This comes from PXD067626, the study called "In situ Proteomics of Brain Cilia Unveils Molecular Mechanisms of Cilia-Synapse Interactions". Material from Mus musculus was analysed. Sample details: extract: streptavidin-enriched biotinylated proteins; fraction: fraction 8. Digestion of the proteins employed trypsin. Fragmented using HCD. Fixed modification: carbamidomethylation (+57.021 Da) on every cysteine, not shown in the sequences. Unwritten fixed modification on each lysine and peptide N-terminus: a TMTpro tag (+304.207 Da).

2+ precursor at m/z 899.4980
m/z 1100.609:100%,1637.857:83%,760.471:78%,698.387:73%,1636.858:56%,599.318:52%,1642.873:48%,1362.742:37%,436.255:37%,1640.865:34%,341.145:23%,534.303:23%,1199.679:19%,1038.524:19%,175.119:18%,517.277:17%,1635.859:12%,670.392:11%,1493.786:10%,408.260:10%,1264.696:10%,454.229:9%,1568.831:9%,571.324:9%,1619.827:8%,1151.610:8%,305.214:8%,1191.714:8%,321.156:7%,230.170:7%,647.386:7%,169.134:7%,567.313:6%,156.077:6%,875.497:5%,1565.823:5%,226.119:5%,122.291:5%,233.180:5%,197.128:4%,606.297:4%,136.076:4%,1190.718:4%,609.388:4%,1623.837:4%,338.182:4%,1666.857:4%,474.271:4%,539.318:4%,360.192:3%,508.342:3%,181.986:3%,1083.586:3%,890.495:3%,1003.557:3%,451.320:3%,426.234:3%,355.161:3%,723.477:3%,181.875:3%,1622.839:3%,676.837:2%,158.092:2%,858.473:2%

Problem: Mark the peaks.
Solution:
175.119 → y1 +R
338.182 → y2 +Y
534.303 → y4 +PV
647.386 → y5 +L
760.471 → y6 +L
875.497 → y7 +D
1003.557 → y8 +Q
1100.609 → y9 +P
1199.679 → y10 +V
1362.742 → y11 +Y
436.255 → b1 +M
599.318 → b2 +Y
698.387 → b3 +V
1038.524 → b6 +PQD
1151.610 → b7 +L
1264.696 → b8 +L
158.092 → y1-17
321.156 → y2-17
517.277 → y4-17
858.473 → y7-17
1083.586 → y9-17
408.260 → a1
571.324 → a2
670.392 → a3
890.495 → p-18(2+)
169.134 → VP-28 internal
197.128 → VP internal
226.119 → PQ internal
341.145 → PQD internal
360.192 → YVP internal
454.229 → PQDL internal
567.313 → PQDLL internal
136.076 → immonium Y
305.214 → whole tag

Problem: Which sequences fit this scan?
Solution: MYVPQDLLPVYR
Conf.: near certain, 99%

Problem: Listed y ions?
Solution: y1, y2, y4, y5, y6, y7, y8, y9, y10 and y11.